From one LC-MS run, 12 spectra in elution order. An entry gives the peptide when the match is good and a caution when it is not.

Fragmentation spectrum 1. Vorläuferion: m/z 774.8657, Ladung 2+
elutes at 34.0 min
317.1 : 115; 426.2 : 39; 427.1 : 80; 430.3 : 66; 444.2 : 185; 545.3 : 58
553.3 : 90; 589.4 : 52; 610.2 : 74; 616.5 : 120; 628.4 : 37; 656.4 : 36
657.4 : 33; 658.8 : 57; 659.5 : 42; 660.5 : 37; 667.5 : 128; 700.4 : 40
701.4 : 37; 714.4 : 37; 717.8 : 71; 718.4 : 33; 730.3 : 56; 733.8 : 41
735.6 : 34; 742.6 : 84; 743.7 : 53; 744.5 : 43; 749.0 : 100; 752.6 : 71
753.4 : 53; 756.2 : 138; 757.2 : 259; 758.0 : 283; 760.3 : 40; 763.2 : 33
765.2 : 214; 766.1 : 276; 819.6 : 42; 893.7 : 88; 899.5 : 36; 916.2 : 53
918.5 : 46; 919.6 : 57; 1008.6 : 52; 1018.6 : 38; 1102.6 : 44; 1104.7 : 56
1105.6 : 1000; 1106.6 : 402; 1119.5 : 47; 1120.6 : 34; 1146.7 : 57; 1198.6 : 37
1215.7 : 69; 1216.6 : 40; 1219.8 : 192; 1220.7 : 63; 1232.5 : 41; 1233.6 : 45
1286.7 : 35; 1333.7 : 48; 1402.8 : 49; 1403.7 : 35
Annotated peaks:
| m/z | ion |
|---|---|
| 317.1 | y3 +AVK |
| 430.3 | y4 +I |
| 545.3 | y5 +D |
| 616.5 | y6 +A |
| 893.7 | y8 +NY |
| 1008.6 | y9 +N(deam) |
| 1105.6 | y10 +P |
| 553.3 | y10^2 |
| 1219.8 | y11 +N |
| 1333.7 | y12 +N |
| 667.5 | y12^2 |
| 444.2 | b4 |
| 656.4 | b6 +PN(deam) |
| 1119.5 | b10 |
| 1232.5 | b11 +I |
| 1402.8 | b13 +AV |
| 426.2 | b4-H2O |
| 427.1 | b4-NH3 |
| 916.2 | b8-NH3 |
| 628.4 | a6 |
| 766.1 | p-H2O^2 |
| 1106.6 | y10 isotope |
| 1120.6 | b10 isotope |
| 1220.7 | y11 isotope |
| 1403.7 | b13 isotope |
Top hit: NTNNPN(deam)NYADIAVK
Estimated probability: 95%
Modified residues: deamidation on N6

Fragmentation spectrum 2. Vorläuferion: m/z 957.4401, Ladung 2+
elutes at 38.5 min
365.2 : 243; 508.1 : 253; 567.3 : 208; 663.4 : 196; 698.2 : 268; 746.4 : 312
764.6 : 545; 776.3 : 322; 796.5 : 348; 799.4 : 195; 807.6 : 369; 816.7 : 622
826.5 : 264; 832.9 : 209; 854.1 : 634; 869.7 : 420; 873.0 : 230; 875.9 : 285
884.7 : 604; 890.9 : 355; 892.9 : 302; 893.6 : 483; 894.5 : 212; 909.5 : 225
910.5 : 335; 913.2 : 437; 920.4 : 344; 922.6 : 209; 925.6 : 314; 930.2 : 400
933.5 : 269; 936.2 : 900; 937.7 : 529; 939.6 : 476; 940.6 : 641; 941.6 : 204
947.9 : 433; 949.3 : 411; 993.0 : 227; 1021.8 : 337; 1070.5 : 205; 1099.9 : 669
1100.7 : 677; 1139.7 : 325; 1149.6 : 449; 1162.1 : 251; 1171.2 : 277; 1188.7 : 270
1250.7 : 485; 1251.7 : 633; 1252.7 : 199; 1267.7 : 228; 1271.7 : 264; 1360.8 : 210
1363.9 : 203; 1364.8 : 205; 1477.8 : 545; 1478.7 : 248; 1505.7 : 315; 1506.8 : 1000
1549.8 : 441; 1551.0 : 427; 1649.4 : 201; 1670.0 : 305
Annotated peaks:
| m/z | ion |
|---|---|
| 776.3 | y7 |
| 1251.7 | y12 |
| 1364.8 | y13 +L |
| 1549.8 | y15 +AN |
| 893.6 | y17^2 +HV |
| 365.2 | b4 |
| 663.4 | b7 +ANL |
| 764.6 | b8 +T |
| 1267.7 | b13 |
| 746.4 | b8-H2O |
| 884.7 | b18^2 or y17-H2O^2 |
| 1252.7 | y12 isotope |
Top hit: AGHVANLTGAMDEQ(deam)GGAWK
Estimated probability: 50%
Lower-ranked matches: AGHVAN(deam)LTGAMDEQGGAWK (5%); anything else (45%)
The site of the modification is ambiguous.

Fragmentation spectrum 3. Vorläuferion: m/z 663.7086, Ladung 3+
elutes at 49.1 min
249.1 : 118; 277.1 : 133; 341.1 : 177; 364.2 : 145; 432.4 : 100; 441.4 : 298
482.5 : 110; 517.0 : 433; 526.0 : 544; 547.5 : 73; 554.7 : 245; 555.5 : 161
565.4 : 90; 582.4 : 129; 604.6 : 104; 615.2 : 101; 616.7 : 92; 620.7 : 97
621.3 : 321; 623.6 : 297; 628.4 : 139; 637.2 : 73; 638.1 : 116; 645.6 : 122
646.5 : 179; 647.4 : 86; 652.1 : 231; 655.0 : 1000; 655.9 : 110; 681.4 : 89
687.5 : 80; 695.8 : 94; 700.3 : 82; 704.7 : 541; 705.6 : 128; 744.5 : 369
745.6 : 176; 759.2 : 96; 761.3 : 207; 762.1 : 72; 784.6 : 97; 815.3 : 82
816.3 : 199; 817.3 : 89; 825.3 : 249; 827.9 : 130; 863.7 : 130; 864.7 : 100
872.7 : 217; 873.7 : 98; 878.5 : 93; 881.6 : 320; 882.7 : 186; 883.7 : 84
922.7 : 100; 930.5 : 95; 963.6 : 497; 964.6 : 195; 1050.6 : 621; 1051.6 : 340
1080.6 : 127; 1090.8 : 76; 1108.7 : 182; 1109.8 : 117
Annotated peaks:
| m/z | ion |
|---|---|
| 687.5 | y6 |
| 744.5 | y7 +G |
| 881.6 | y8 +H |
| 604.6 | y12^2 |
| 655.0 | y13^2 +T |
| 704.7 | y14^2 +V |
| 761.3 | y15^2 +I |
| 825.3 | y16^2 +Q |
| 621.3 | y18^3 +N(-nh3)D |
| 582.4 | b5 |
| 681.4 | b6 +V |
| 623.6 | b12^2 |
| 652.1 | b13^2 +G |
| 759.2 | b15^2 +TI |
| 872.7 | b17^2 +IN |
| 565.4 | b5-NH3 |
| 441.4 | b8^2 or y8^2 |
| 554.7 | b11^2 or y11^2 |
| 1108.7 | y11 or b11 |
| 745.6 | y7 isotope |
Top hit: KN(-nh3)DQIVTVGGIHGTIINVK
Estimated probability: 70%
Lower-ranked matches: anything else (30%)

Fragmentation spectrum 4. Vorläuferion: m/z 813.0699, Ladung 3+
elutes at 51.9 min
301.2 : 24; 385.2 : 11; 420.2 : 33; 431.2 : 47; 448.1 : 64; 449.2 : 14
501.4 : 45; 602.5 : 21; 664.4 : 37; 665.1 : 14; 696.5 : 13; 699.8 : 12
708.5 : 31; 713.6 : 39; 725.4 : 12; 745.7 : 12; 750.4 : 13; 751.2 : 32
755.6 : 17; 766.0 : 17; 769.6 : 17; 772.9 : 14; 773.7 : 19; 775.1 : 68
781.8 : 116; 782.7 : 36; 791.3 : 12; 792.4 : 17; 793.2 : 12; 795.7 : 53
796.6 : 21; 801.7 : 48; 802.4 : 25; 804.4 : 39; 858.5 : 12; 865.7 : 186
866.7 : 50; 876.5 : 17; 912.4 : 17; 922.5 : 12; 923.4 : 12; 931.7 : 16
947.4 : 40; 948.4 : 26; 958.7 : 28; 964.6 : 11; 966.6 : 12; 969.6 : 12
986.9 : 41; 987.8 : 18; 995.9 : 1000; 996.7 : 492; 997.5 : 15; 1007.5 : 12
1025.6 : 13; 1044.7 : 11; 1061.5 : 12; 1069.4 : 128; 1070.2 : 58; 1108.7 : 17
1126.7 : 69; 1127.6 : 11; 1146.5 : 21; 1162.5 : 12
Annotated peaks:
| m/z | ion |
|---|---|
| 501.4 | y4 |
| 781.8 | y13^2 |
| 865.7 | y15^2 +PA |
| 995.9 | y17^2 +PY |
| 1069.4 | y18^2 +F |
| 1126.7 | y19^2 +N(deam) |
| 301.2 | b3 +NAN(deam) |
| 448.1 | b4 +F |
| 708.5 | b6 +PY |
| 431.2 | b4-NH3 |
| 449.2 | b4 isotope |
Top hit: NAN(deam)FPYPAPPKETDDYDKIIK
Estimated probability: 85%
Lower-ranked matches: N(deam)ANFPYPAPPKETDDYDKIIK (10%)
The site of the modification is ambiguous.
Modified residues: deamidation on N3

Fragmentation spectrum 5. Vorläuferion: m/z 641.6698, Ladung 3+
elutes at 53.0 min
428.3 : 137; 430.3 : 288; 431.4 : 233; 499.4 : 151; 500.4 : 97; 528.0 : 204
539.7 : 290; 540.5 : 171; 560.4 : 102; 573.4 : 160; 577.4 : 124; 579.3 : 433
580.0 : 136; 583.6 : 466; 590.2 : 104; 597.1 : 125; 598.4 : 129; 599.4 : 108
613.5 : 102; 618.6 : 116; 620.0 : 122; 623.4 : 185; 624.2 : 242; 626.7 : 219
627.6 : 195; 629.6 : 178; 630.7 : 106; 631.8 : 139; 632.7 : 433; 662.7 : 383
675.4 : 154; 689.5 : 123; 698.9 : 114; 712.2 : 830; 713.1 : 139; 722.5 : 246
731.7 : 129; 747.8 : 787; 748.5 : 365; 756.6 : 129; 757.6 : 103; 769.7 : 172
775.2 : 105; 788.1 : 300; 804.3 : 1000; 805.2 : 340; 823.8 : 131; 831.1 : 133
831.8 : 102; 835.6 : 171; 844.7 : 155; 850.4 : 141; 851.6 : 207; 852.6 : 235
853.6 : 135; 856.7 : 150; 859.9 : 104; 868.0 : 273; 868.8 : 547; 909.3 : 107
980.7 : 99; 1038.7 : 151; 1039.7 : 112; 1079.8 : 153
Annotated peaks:
| m/z | ion |
|---|---|
| 573.4 | y5 |
| 583.6 | y10^2 |
| 626.7 | y11^2 +S |
| 662.7 | y12^2 +A |
| 712.2 | y13^2 +V |
| 747.8 | y14^2 +A |
| 804.3 | y15^2 +L |
| 868.0 | y16^2 +Q |
| 579.3 | y16^3 |
| 428.3 | b4 |
| 499.4 | b5 +A |
| 598.4 | b6 +V |
| 731.7 | b14^2 |
| 788.1 | b15^2 +L |
| 852.6 | b16^2 +E |
Top hit: DAQLAVASGKYDEILEAK isolated at M+2
Estimated probability: 99%
Modified residues: none

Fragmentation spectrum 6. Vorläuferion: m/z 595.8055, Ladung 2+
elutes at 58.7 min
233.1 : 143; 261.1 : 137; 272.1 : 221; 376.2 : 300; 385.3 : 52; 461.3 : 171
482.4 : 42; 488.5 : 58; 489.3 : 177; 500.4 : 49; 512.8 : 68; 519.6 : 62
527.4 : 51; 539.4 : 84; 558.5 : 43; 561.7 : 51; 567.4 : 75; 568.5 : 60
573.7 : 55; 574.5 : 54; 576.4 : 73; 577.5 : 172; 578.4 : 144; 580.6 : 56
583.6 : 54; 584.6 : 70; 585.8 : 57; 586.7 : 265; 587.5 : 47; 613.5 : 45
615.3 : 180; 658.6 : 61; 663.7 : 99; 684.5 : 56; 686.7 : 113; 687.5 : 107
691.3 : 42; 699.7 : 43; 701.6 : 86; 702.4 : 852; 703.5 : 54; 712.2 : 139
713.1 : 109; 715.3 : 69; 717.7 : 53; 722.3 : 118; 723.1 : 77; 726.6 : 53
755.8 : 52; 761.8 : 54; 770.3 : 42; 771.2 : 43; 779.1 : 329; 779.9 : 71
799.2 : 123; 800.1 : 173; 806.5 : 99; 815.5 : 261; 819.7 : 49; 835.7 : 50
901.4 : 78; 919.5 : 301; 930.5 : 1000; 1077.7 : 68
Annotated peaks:
| m/z | ion |
|---|---|
| 272.1 | y2 +PR |
| 385.3 | y3 +I |
| 500.4 | y4 +D |
| 615.3 | y5 +N(deam) |
| 702.4 | y6 +S |
| 815.5 | y7 +I |
| 930.5 | y8 +D |
| 1077.7 | y9 +F |
| 539.4 | y9^2 |
| 261.1 | b2 +IF |
| 376.2 | b3 +D |
| 489.3 | b4 +I |
| 576.4 | b5 +S |
| 691.3 | b6 +N(deam) |
| 806.5 | b7 +D |
| 919.5 | b8 +I |
| 482.4 | y4-H2O |
| 558.5 | b5-H2O |
| 233.1 | a2 |
| 461.3 | a4 |
| 586.7 | p-H2O^2 |
| 703.5 | y6 isotope |
Top hit: IFDISN(deam)DIPR
Estimated probability: 99%
Modified residues: deamidation on N6

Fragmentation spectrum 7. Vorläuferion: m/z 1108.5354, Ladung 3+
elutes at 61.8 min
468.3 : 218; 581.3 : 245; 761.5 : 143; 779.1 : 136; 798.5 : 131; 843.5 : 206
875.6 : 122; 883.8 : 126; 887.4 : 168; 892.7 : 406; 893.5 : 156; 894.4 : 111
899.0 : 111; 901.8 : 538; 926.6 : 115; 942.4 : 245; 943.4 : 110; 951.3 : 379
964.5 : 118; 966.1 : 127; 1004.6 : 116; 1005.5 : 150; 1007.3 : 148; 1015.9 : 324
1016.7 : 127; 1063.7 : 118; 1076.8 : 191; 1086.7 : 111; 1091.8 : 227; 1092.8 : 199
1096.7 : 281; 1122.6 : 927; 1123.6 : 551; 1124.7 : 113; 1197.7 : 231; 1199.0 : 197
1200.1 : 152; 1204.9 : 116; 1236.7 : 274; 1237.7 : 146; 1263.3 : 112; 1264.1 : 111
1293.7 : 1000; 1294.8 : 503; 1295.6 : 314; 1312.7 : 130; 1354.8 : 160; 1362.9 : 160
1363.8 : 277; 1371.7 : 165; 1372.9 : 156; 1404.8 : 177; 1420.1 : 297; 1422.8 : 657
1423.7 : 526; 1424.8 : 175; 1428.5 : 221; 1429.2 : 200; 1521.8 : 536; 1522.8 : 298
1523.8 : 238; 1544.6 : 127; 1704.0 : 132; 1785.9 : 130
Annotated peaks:
| m/z | ion |
|---|---|
| 468.3 | y4 |
| 1122.6 | y10 |
| 1236.7 | y11 +N |
| 1293.7 | y12 +G |
| 1422.8 | y13 +E |
| 1521.8 | y14 +V |
| 761.5 | y14^2 |
| 1063.7 | y20^2 |
| 1199.0 | y23^2 +N(deam)GV |
| 1263.3 | y24^2 +K |
| 798.5 | b7 |
| 926.6 | b8 +K |
| 1197.7 | b11 +N(deam)GV |
| 1312.7 | b12 +D |
| 901.8 | b17^2 |
| 951.3 | b18^2 +V |
| 1015.9 | b19^2 +E |
| 1371.7 | b26^2 |
| 1428.5 | b27^2 +I |
| 892.7 | b17-H2O^2 |
| 581.3 | y5 or b5-NH3 |
| 1123.6 | y10 isotope |
| 1237.7 | y11 isotope |
| 1294.8 | y12 isotope |
| 1423.7 | y13 isotope |
| 1522.8 | y14 isotope |
Top hit: QVQELAEKN(deam)GVDFDGAVVEGNPSDEIISYAK isolated at M+1
Estimated probability: 90%
Modified residues: deamidation on N9

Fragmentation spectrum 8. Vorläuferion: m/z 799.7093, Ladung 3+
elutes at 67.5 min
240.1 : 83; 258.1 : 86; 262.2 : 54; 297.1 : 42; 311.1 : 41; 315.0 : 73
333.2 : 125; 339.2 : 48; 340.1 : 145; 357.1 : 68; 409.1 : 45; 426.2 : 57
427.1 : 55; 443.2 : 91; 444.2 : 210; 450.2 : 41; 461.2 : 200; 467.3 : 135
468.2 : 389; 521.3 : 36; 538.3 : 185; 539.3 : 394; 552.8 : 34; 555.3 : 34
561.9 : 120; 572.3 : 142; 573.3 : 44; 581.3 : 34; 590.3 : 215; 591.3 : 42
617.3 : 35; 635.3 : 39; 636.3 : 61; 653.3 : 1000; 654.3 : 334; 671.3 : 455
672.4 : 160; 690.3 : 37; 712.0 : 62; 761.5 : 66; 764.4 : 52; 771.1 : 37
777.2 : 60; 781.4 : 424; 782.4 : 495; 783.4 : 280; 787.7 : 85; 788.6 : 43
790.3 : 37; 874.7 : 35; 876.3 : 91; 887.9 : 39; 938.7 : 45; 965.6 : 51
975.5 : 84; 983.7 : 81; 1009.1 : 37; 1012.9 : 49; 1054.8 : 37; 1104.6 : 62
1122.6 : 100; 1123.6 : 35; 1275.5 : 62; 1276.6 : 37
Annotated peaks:
| m/z | ion |
|---|---|
| 468.2 | y4 |
| 938.7 | y8 |
| 1122.6 | y10 +PS |
| 561.9 | y10^2 |
| 712.0 | y13^2 +EGN |
| 761.5 | y14^2 +V |
| 777.2 | b8 |
| 876.3 | b9 +V |
| 975.5 | b10 +V |
| 1275.5 | b13 +EGN |
| 787.7 | b16^2 +PSD |
| 965.6 | b19^2 +EII |
| 1009.1 | b20^2 +S |
| 450.2 | y4-H2O |
| 572.3 | b12-H2O^2 |
| 1123.6 | y10 isotope |
| 1276.6 | b13 isotope |
Top hit: N(deam)GVDFDGAVVEGNPSDEIISYAK
Estimated probability: 75%
Lower-ranked matches: anything else (25%)

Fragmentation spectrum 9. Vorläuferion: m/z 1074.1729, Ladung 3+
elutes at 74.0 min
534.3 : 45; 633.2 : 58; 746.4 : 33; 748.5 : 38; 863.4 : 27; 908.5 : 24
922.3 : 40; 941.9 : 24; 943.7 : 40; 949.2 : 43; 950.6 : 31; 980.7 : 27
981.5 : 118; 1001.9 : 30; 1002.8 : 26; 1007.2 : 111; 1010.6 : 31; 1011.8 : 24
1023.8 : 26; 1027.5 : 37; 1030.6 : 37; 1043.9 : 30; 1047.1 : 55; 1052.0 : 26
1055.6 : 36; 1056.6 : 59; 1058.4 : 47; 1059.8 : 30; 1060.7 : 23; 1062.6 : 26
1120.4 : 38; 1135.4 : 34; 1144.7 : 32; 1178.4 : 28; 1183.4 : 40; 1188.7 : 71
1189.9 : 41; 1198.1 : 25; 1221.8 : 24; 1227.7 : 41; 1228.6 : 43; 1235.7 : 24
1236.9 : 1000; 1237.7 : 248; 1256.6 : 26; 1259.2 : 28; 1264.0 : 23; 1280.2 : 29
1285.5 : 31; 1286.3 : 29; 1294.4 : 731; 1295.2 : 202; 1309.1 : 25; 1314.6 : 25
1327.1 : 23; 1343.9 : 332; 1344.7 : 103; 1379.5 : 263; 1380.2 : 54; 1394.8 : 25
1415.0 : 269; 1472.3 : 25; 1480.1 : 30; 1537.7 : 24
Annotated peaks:
| m/z | ion |
|---|---|
| 1144.7 | y21^2 |
| 1236.9 | y23^2 +PS |
| 1294.4 | y24^2 +D |
| 1343.9 | y25^2 +V |
| 1379.5 | y26^2 +A |
| 981.5 | y28^3 +LA |
| 534.3 | b5 |
| 748.5 | b7 +VD |
| 1394.8 | b14 |
| 1056.6 | b21^2 |
| 1235.7 | b24^2 +KDD |
| 1415.0 | y27^2 or b27^2 |
Top hit: MFLAAVDPSGANYGMTLGDAEKDDVIFESR isolated at M+1
Estimated probability: 70%
Lower-ranked matches: MFLAAVDPSGAN(deam)YGMTLGDAEKDDVIFESR (30%)
Either deamidation, or the instrument picked a heavier isotope.

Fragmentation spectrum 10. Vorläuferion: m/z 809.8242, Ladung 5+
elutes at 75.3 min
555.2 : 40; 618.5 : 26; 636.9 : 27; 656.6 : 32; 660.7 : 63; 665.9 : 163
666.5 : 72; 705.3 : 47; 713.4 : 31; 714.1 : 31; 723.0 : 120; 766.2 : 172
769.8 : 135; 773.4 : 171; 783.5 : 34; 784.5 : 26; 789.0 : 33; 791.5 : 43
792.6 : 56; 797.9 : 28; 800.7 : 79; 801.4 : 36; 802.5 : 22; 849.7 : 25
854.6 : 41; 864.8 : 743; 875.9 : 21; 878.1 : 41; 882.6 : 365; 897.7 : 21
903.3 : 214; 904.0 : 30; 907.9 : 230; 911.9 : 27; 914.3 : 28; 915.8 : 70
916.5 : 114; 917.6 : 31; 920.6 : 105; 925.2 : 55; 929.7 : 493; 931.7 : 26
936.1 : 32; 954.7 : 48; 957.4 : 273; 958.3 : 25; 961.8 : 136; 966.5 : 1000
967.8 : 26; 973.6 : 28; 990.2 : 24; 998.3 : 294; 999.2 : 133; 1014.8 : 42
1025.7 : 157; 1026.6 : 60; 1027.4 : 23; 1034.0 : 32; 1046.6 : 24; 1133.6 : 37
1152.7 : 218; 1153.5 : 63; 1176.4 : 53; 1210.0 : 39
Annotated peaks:
| m/z | ion |
|---|---|
| 998.3 | y21^2 |
| 665.9 | y21^3 |
| 1133.6 | y24^2 +EAA |
| 1025.7 | b19^2 |
| 929.7 | y29-H2O^3 |
Top hit: HDLDSIVFSLLAPLKEEAAPAEAAAAEGAAATAEPEVIKK isolated at M+1
Estimated probability: 25%
Lower-ranked matches: QKVASFLGAKLEEIIFTSSGTEADNFALFGVLWANAAK isolated at M+1 (15%); anything else (60%)
More than one peptide fits the precursor and some of the fragments.

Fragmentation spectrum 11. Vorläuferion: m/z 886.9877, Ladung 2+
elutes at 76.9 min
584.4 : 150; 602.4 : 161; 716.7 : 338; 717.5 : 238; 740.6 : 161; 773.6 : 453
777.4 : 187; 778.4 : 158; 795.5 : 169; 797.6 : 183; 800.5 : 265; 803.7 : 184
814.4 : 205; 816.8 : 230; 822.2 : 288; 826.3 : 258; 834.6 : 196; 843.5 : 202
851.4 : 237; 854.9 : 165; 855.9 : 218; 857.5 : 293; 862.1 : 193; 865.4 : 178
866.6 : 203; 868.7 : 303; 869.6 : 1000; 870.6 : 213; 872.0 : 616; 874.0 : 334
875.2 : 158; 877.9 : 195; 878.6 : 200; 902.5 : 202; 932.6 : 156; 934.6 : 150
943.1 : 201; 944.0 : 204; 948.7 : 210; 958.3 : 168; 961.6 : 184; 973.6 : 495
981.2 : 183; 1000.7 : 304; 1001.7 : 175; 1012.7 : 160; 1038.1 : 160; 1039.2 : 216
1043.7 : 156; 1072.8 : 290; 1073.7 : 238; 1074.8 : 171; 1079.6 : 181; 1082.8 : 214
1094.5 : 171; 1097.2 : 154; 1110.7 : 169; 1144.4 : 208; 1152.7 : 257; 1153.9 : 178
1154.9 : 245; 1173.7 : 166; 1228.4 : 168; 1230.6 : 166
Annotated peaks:
| m/z | ion |
|---|---|
| 716.7 | y6 |
| 773.6 | y7 +G |
| 902.5 | y8 +E |
| 973.6 | y9 +A |
| 1072.8 | y10 +V |
| 602.4 | b5 |
| 800.5 | b7 +VV |
| 1000.7 | b9 +AE |
| 584.4 | b5-H2O |
| 1152.7 | b11-H2O |
| 1001.7 | b9 isotope |
| 1073.7 | y10 isotope |
Top hit: PFLDEVVAEGLITLEK
Estimated probability: 70%
Lower-ranked matches: anything else (30%)

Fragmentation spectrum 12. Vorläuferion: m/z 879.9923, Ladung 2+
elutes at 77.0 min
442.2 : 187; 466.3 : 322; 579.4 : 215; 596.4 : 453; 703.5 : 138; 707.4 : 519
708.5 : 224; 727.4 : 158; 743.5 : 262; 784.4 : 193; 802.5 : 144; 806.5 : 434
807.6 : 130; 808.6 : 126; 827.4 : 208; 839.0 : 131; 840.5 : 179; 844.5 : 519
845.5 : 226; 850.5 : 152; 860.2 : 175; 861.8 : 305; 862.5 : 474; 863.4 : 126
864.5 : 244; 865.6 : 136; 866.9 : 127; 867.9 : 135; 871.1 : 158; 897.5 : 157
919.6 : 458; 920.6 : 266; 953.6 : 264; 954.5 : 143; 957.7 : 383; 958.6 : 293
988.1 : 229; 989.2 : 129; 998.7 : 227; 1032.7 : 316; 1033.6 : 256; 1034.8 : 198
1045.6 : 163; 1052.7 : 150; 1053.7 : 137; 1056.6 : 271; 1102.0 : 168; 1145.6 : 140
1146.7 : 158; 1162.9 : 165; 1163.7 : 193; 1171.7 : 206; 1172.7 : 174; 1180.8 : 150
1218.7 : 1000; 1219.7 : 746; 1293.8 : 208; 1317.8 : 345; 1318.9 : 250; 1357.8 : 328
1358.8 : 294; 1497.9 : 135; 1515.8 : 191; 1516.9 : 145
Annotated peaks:
| m/z | ion |
|---|---|
| 466.3 | y4 |
| 579.4 | y5 +L |
| 707.4 | y6 +Q |
| 806.5 | y7 +V |
| 919.6 | y8 +L |
| 1032.7 | y9 +I |
| 1218.7 | y11 +GE |
| 1317.8 | y12 +V |
| 442.2 | b5 |
| 727.4 | b8 +VGE |
| 840.5 | b9 +I |
| 953.6 | b10 +L |
| 1052.7 | b11 +V |
| 1180.8 | b12 +Q |
| 1293.8 | b13 +L |
| 1497.9 | b15 +GF |
| 1163.7 | b12-NH3 |
| 871.1 | p-H2O^2 |
| 708.5 | y6 isotope |
| 807.6 | y7 isotope |
| 920.6 | y8 isotope |
| 954.5 | b10 isotope |
| 1033.6 | y9 isotope |
| 1219.7 | y11 isotope |
| 1318.9 | y12 isotope |
Top hit: VN(deam)GGLVGEILVQLGFSR
Estimated probability: 90%
Modified residues: deamidation on N2

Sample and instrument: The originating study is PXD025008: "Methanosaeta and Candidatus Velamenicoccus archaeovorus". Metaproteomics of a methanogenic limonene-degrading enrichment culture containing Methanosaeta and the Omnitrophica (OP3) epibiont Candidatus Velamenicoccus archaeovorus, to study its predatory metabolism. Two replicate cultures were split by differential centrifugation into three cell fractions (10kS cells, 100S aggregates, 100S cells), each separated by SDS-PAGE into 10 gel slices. The protein sample was treated with trypsin for digestion. For these measurements the instrument was LTQ Orbitrap Velos and fragmentation was done by CID. Fragment masses are of low resolution, good to about 0.5 m/z.